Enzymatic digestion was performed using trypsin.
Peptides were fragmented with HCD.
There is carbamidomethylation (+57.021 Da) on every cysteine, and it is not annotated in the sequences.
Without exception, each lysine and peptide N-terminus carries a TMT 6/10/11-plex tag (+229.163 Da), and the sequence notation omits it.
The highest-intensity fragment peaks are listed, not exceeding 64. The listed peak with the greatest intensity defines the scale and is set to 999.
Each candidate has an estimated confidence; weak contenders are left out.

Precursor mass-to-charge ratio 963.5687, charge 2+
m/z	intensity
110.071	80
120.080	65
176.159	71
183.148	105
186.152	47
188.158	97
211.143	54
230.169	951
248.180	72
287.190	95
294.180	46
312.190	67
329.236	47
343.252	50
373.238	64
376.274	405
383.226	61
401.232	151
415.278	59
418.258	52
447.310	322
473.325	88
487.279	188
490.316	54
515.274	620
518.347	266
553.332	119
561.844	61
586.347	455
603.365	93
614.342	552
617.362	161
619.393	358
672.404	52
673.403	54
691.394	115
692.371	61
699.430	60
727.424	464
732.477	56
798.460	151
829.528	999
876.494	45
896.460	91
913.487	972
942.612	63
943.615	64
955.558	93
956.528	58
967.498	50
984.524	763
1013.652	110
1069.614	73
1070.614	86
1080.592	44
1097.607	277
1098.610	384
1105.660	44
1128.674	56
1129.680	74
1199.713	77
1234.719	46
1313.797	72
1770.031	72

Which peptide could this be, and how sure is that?
GNNVLADAIPITAAK, probability 99%

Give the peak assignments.
internal IP-CO 183.148
internal IP 211.143
cleaved tag 230.169
b1 287.190
internal PIT-H2O 294.180
internal PIT 312.190
a2 373.238
y1 376.274
internal PITA 383.226
b2 401.232
y2 447.310
a3 487.279
b3 515.274
y3 518.347
a4 586.347
b4 614.342
y4 619.393
a5 699.430
b5 727.424
y5 732.477
b6 798.460
y6 829.528
b7-NH3 896.460
b7 913.487
y7 942.612
y7 isotope 943.615
a8 956.528
b8-NH3 967.498
b8 984.524
y8 1013.652
a9 1069.614
a9 isotope 1070.614
b9 1097.607
y9 1128.674
y9 isotope 1129.680
y10 1199.713

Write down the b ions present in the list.
b1, b2, b3, b4, b5, b6, b7, b8 and b9.

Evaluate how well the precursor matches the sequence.
We calculate m/z 963.5749, so the error is -6.4 ppm.